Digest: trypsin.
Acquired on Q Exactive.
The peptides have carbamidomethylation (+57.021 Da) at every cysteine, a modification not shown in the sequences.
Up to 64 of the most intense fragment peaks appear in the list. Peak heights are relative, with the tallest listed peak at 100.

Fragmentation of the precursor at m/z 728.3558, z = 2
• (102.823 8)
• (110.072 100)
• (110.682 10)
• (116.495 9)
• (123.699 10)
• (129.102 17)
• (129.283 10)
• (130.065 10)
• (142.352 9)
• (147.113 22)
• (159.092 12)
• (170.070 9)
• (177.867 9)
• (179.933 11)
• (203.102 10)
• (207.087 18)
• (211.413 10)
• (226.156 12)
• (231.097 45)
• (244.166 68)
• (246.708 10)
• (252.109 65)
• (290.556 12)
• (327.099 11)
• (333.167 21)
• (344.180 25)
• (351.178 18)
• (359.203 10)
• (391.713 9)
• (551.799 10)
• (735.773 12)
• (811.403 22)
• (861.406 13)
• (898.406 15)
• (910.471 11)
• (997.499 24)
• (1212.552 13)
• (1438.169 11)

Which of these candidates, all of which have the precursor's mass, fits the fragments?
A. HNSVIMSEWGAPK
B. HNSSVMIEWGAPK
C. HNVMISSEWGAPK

C, namely HNVMISSEWGAPK.

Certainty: high, 99%
Assignments:
110.072 → Imm-H
129.102 → y1-H2O
147.113 → y1
159.092 → Imm-W
226.156 → y2-H2O
244.166 → y2
252.109 → b2
333.167 → b3-H2O
344.180 → y6++
351.178 → b3
861.406 → y8
898.406 → b8
1212.552 → b11